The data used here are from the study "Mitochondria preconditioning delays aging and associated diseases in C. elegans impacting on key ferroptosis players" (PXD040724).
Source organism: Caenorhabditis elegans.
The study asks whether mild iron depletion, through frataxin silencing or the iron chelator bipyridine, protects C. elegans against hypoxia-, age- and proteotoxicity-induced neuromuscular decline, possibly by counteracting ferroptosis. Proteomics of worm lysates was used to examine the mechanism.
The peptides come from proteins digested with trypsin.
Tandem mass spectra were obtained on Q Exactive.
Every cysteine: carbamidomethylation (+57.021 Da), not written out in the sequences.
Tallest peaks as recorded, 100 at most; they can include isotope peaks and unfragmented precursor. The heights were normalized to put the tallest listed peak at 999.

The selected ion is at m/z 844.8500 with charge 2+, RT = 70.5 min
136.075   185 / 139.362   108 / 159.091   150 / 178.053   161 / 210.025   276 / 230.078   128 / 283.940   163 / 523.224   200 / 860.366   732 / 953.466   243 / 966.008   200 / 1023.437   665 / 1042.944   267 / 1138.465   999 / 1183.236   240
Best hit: YGSGWDYSSSYSSSR
P(correct): 60%
Measured neutral mass: 1687.685 Da
Peak identities:
860.37: y8
1023.44: y9
1138.47: y10
136.08: Y immonium
159.09: W immonium